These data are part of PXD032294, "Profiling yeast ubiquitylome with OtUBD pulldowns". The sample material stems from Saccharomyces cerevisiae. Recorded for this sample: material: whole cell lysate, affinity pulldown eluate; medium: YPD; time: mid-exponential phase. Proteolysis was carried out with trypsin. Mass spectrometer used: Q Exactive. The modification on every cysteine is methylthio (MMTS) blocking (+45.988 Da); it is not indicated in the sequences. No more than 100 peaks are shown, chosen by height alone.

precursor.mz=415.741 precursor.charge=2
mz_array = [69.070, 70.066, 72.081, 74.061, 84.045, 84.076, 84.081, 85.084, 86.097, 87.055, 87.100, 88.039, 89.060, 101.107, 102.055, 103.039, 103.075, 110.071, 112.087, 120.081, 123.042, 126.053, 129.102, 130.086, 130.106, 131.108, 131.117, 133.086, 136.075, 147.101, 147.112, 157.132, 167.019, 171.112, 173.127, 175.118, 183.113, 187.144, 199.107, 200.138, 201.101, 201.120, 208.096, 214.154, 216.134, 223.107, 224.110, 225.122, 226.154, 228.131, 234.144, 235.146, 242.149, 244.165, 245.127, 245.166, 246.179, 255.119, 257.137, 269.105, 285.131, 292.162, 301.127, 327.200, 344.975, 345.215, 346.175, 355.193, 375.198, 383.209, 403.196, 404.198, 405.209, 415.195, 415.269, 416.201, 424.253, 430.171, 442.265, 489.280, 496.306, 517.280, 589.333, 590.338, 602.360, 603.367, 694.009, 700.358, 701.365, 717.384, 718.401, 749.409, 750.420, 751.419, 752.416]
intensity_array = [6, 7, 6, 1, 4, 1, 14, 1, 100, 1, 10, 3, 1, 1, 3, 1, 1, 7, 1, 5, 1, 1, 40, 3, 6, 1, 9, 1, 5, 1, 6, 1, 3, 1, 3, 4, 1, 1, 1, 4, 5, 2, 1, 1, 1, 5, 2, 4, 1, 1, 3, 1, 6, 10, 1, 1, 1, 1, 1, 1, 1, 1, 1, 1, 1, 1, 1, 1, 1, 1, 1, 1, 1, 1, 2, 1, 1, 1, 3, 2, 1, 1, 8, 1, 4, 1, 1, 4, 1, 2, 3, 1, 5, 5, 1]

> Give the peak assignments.
  147.112 y1+
  244.165 y2+
  345.215 y3+
  442.265 y4+
  589.333 y5+
  717.384 y6+
  242.149 b2+
  129.102 y1-H2O+
  130.086 y1-NH3+
  226.154 y2-H2O+
  327.200 y3-H2O+
  424.253 y4-H2O+
  700.358 y6-NH3+
  225.122 b2-NH3+
  214.154 a2+
  171.112 internal PT-CO
  199.107 internal PT
  245.127 internal FP
  346.175 internal FPT
  70.066 P immonium
  74.061 T immonium
  84.045 Q-NH3 immonium
  84.081 K-NH3 immonium
  86.097 L/I immonium
  101.107 K immonium
  120.081 F immonium
  85.084 K-NH3 immonium iso1
  87.100 L/I immonium iso1
  130.106 y1-H2O+ iso1
  131.108 y1-H2O+ iso2
  245.166 y2+ iso1
  590.338 y5+ iso1
  701.365 y6-NH3+ iso1

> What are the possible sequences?
LQFPTPK
How sure: very high, 99%

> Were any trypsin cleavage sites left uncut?
There are none.